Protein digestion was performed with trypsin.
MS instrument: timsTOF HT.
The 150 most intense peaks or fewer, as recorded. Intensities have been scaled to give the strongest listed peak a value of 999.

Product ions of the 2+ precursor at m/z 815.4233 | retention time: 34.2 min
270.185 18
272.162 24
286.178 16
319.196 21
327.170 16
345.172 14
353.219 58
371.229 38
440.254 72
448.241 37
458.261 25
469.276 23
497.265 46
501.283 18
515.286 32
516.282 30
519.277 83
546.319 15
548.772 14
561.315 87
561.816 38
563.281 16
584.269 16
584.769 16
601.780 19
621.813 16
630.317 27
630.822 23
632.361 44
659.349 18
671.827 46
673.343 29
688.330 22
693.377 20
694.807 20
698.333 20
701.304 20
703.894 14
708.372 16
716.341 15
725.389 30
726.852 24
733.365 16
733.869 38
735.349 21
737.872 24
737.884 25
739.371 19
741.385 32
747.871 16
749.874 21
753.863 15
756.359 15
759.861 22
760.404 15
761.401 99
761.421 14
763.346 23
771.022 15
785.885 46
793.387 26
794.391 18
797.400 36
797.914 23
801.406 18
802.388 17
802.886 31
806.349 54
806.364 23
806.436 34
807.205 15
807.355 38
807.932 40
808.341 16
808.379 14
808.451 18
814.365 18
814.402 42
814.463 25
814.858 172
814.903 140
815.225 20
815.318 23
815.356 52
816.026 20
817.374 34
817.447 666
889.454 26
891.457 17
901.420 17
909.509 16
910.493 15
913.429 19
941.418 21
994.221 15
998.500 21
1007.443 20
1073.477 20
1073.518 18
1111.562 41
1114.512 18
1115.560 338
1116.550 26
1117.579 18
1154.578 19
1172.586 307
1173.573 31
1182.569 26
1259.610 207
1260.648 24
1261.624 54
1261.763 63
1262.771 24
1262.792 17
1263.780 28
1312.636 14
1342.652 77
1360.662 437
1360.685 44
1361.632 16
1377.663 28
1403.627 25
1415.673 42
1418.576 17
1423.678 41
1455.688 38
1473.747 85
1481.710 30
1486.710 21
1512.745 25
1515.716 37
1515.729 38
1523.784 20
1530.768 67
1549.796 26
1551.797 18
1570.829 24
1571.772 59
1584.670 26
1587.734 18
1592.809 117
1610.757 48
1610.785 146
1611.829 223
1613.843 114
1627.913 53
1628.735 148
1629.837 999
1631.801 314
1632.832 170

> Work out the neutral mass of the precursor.
The calculation (m/z − 1.00728) × 2 returns 1628.832 Da.

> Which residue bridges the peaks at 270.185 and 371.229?
Delta = 101.044; match: threonine (T) (residue mass 101.048).

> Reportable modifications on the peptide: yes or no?
None to report.

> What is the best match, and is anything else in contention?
{"VGITSGPEQEIAETAK": "confident, 99%"}

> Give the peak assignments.
270.19 b3 | 272.16 internal GIT | 319.20 y3 | 353.22 b4-H2O | 371.23 b4 | 440.25 b5-H2O | 448.24 y4 | 458.26 b5 | 497.27 b6-H2O | 515.29 b6 | 519.28 y5 | 630.32 y12++ | 630.82 y12++ 13C | 632.36 y6 | 671.83 y13-H2O++ | 741.39 b8 | 761.40 y7 | 889.45 y8 | 1111.56 b11 | 1115.56 y10 | 1154.58 y11-H2O | 1172.59 y11 | 1259.61 y12 | 1342.65 y13-H2O | 1360.66 y13 | 1473.75 y14 | 1512.75 y15-H2O | 1530.77 y15 | 1629.84 prec

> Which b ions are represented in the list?
b3, b4, b5, b6, b8 and b11.